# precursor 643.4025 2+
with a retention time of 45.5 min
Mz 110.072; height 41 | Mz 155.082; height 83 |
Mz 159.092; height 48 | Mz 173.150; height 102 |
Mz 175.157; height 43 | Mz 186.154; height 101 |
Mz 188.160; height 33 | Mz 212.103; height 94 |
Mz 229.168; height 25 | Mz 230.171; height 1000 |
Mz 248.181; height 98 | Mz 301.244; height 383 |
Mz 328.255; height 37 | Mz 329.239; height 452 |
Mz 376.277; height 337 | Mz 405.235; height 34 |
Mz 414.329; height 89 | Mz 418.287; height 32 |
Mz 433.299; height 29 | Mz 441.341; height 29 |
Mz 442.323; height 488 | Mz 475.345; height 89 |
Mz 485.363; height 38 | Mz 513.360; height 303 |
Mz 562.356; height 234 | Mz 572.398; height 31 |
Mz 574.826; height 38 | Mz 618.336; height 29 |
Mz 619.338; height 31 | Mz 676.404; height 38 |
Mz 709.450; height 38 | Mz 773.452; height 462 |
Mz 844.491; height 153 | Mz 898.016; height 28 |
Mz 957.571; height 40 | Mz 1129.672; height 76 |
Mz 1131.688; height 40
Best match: [+229.1629]-VLAPNWK[+229.1629] - 99%
Modifications: a TMT 6/10/11-plex tag on the N-terminus and a TMT 6/10/11-plex tag on K7; Monoisotopic mass: 1284.7960 Da; Error: -4.3 ppm; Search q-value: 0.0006; Source protein: Small ribosomal subunit protein uS15 (rps13, Q6IMW6); Taxon: Danio rerio; Measured neutral mass: 1284.790 Da
Peak annotations: 159.092 (immonium W), 212.103 (int PN), 230.171 (tag ion), 301.244 (a(1)), 329.239 (b(1)), 376.277 (y(1)), 414.329 (a(2)), 442.323 (b(2)), 485.363 (a(3)), 513.360 (b(3)), 562.356 (y(2)), 676.404 (y(3)), 773.452 (y(4)), 844.491 (y(5)), 957.571 (y(6))

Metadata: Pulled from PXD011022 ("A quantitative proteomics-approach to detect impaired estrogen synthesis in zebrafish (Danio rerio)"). Sample organism: Danio rerio. The sample: material: liver; time: 21 days exposure. Proteins were proteolysed with trypsin. The mass spectrometer used for acquisition was Q Exactive.